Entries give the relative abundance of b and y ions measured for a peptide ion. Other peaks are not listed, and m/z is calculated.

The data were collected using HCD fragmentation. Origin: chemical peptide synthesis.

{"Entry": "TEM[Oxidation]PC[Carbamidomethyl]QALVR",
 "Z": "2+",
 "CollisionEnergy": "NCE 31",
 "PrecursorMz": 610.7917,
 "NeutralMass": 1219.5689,
 "data": [[175.12, 928, "y(1)"], [231.10, 999, "b(2)"], [274.19, 183, "y(2)"], [378.13, 501, "b(3)"], [387.27, 157, "y(3)"], [458.31, 145, "y(4)"], [586.37, 237, "y(5)"], [635.22, 12, "b(5)"], [746.40, 22, "y(6)"], [990.49, 6, "y(8)"]]}

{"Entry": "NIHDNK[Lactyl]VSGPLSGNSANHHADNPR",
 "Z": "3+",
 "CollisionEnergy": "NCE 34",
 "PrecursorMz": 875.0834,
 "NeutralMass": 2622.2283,
 "data": [[272.17, 559, "y(2)"], [365.19, 448, "b(3)"], [386.21, 866, "y(3)"], [572.28, 999, "y(5)"], [709.34, 676, "y(6)"], [794.38, 840, "b(6)"], [846.40, 451, "y(7)"], [960.44, 658, "y(8)"], [1118.51, 399, "y(10)"]]}

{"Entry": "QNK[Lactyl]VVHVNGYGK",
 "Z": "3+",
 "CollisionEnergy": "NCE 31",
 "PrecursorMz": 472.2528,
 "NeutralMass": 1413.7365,
 "data": [[147.11, 669, "y(1)"], [204.13, 539, "y(2)"], [222.12, 69, "b(3) 2+"], [243.11, 216, "b(2)"], [367.20, 415, "y(3)"], [387.70, 936, "y(7) 2+"], [424.22, 133, "y(4)"], [437.23, 999, "y(8) 2+"], [443.22, 316, "b(3)"], [486.77, 504, "y(9) 2+"], [496.27, 17, "b(8) 2+"], [538.26, 406, "y(5)"], [586.82, 373, "y(10) 2+"], [606.31, 75, "b(10) 2+"], [634.82, 264, "b(11) 2+"], [637.33, 789, "y(6)"], [641.36, 7, "b(5)"], [643.85, 37, "y(11) 2+"], [774.39, 330, "y(7)"], [778.42, 44, "b(6)"], [873.46, 69, "y(8)"], [972.53, 107, "y(9)"]]}